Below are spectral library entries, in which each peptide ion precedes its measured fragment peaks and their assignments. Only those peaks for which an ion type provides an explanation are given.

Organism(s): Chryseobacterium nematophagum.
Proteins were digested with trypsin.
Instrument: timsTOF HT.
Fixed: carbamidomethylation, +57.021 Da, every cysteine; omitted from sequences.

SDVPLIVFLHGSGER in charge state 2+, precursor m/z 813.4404
- 302.1372[2%] (b3)
- 310.2118[1%] (int. VPL)
- 324.2275[5%] (int. PLI)
- 399.1905[7%] (b4)
- 423.2969[4%] (int. VPLI)
- 448.2170[1%] (y4)
- 484.2794[1%] (a5)
- 501.2654[2%] (y9^2)
- 505.2371[9%] (y5)
- 512.2753[7%] (b5)
- 557.8066[4%] (y10^2)
- 597.3589[2%] (a6)
- 607.3419[2%] (b6-H2O)
- 614.3453[1%] (y11^2)
- 625.2702[1%] (y6-NH3)
- 625.3585[9%] (b6)
- 642.2937[20%] (y6)
- 683.4500[2%] (int. PLIVFL)
- 724.4192[3%] (b7)
- 755.3807[16%] (y7)
- 804.4344[3%] (precursor-H2O^2)
- 871.4885[2%] (b8)
- 902.4474[27%] (y8)
- 984.5812[2%] (b9)
- 1001.5204[31%] (y9)
- 1114.6002[11%] (y10)
- 1121.6365[2%] (b10)
- 1227.6833[6%] (y11)
- 1306.7257[2%] (y12-H2O)
- 1324.7413[100%] (y12)
- 1423.8097[15%] (y13)
- 1538.8322[1%] (y14)
- 1625.8679[66%] (precursor)
Chance of being right: 99%

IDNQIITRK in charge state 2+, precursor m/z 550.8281
- 243.1117[3%] (int. NQ)
- 303.2137[3%] (y2)
- 325.1505[3%] (b3-H2O)
- 343.1629[8%] (b3)
- 356.1936[4%] (int. NQI)
- 358.1365[6%] (int. DNQ)
- 370.7450[3%] (y6-H2O^2)
- 387.2361[3%] (y3-NH3)
- 404.2624[27%] (y3)
- 453.2115[2%] (b4-H2O)
- 454.1938[5%] (b4-NH3)
- 471.2209[23%] (b4)
- 484.3255[2%] (int. IITR)
- 499.3347[2%] (y4-H2O)
- 500.3185[5%] (y4-NH3)
- 517.3472[92%] (y4)
- 556.3107[6%] (a5)
- 567.2771[4%] (b5-NH3)
- 584.3043[6%] (b5)
- 612.4208[2%] (y5-H2O)
- 630.4316[100%] (y5)
- 741.4659[25%] (y6-NH3)
- 758.4908[46%] (y6)
- 855.5071[17%] (y7-NH3)
- 872.5330[68%] (y7)
- 954.5344[4%] (b8)
- 970.5352[32%] (y8-NH3)
- 987.5605[91%] (y8)
- 1100.6455[84%] (precursor)
Chance of being right: 99%